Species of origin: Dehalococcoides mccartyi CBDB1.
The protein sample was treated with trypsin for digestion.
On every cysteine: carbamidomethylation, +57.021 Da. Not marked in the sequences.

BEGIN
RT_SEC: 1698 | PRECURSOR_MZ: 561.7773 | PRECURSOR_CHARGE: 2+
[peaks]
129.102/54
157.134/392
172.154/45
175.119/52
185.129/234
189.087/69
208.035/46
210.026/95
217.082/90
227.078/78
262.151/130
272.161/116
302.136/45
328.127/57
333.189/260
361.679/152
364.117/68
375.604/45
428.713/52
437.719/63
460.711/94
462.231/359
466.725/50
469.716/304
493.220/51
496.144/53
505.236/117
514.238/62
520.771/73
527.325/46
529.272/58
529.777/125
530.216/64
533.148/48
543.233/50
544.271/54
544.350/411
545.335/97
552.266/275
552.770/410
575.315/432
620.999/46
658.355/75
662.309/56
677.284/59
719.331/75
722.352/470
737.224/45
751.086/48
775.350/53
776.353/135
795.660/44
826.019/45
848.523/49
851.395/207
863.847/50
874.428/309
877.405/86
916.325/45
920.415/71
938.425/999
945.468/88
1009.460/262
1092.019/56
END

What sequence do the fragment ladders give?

Charge 2+ and m/z 561.7773 put the neutral mass of the precursor at 1121.540 Da.

y series read C-terminus first; origin at water plus a proton (19.018):
y1 175.119: +156.101 = R
y2 262.151: +87.032 = S
y3 333.189: +71.038 = A
y4 462.231: +129.042 = E
y5 575.315: +113.084 = L/I
y6 722.352: +147.037 = M(+15.99)
y7 851.395: +129.043 = E
y8 938.425: +87.030 = S
y9 1009.460: +71.035 = A
Subtracting the last y ion from MH+: 113.09 = L/I

b series (read from the N-terminus; start 1.007, a proton):
b2 185.129: +184.122 = a gap that fits A + L/I (order open)
b3 272.161: +87.032 = S

LASEM[+15.9949]LEASR is the matched peptide, and its calculated mass is 1121.539 Da. The masses do not tell L from I, so that choice is not read from the ladders.

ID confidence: 0.99
Assigned peaks:
  175.119 y1
  262.151 y2
  333.189 y3
  462.231 y4
  575.315 y5
  722.352 y6
  361.679 y6++
  851.395 y7
  938.425 y8
  469.716 y8++
  1009.460 y9
  505.236 y9++
  185.129 b2
  272.161 b3
  658.355 y6-CH4SO
  874.428 y8-CH4SO
  920.415 y8-H2O
  437.719 y8-CH4SO++
  460.711 y8-H2O++
  945.468 y9-CH4SO
  157.134 a2
  529.777 precursor-CH4SO++
  552.770 precursor-H2O++
  189.087 int(SE-CO)
  217.082 int(SE)
  364.117 int(SEM[+15.9949])